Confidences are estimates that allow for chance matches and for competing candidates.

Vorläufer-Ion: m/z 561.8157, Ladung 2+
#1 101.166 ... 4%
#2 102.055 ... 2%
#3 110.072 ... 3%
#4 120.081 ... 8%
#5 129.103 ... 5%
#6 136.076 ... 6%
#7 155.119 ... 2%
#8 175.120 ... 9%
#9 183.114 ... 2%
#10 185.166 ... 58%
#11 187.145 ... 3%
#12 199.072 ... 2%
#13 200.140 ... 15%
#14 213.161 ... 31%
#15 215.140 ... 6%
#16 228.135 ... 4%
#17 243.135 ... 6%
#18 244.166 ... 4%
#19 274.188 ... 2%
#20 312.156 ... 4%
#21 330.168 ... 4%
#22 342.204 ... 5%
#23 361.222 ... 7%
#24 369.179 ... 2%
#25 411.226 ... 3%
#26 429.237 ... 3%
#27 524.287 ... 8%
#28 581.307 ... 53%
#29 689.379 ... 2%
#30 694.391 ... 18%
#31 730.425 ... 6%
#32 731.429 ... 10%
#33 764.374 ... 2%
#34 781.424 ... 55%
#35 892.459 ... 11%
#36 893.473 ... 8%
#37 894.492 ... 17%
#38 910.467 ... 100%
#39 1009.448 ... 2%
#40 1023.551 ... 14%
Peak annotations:
102.055 imm. E
136.076 imm. Y
175.120 y1
185.166 a2
213.161 b2
215.140 int. LE-CO
243.135 int. LE
274.188 y2
312.156 int. LES-H2O
330.168 int. LES
342.204 b3
361.222 y3
411.226 b4-H2O
429.237 b4
524.287 y4
581.307 y5
694.391 y6
781.424 y7
892.459 y8-H2O
910.467 y8
1023.551 y9
Candidate: VLESLGYSVR
Estimated probability: 99%
Modified residues: none; Chemical formula: C50H83N13O16; Mass error: +7.8 ppm; Share of listed intensity explained: 80%; Cleavages seen: 9 of 9; Source protein: histidine kinase (DVU_3022, Q726T4); Residues: 1035-1044; Organism: Nitratidesulfovibrio vulgaris; Observed mass: 1121.617 Da

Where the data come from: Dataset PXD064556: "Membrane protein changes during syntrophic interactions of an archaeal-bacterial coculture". The study's record names Nitratidesulfovibrio vulgaris str. Hildenborough and Methanococcus maripaludis S2. The sample: material: whole cells; medium: CCMA medium, anaerobic, 37 °C; time: stationary phase. Cleavage enzyme: trypsin. Mass spectrometer: Orbitrap Exploris 480. Fragmentation method: HCD.